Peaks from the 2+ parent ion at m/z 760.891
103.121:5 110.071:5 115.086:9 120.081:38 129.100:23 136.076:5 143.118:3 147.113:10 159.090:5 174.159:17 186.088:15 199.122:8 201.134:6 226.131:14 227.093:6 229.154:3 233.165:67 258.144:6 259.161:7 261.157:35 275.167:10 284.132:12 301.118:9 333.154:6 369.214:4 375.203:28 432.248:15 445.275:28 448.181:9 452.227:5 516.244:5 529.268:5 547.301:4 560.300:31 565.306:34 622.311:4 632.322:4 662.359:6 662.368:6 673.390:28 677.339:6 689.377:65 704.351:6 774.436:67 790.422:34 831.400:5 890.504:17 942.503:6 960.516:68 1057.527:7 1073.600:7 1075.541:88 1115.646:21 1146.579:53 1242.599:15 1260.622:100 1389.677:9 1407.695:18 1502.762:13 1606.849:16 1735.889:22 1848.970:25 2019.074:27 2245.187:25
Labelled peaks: 147.113 y1 +K, 275.167 y2 +Q, 445.275 y4 +GL, 560.300 y5 +D, 673.390 y6 +I, 774.436 y7 +T, 960.516 y8 +W, 1075.541 y9 +D, 1146.579 y10 +A, 1260.622 y11 +N, 1407.695 y12 +F, 704.351 y12²⁺, 261.157 b2 +IF, 375.203 b3 +N, 258.144 y2-NH3, 942.503 y8-H2O, 1057.527 y9-H2O, 529.268 y9-H2O²⁺, 1242.599 y11-H2O, 1389.677 y12-H2O, 233.165 a2, 186.088 internal NA, 333.154 internal FNA, 448.181 internal FNAD, 516.244 internal DWTI, 120.081 F immonium, 159.090 W immonium
Ranked matches:
1) IFNADWTIDGLQK (99%)
PTMs: none
Calculated monoisotopic mass: 1519.7671 Da
Backbone bonds with an ion: 11 of 12
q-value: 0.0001
Neutral mass: 1519.767 Da

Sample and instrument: Proteins were cut into peptides with trypsin.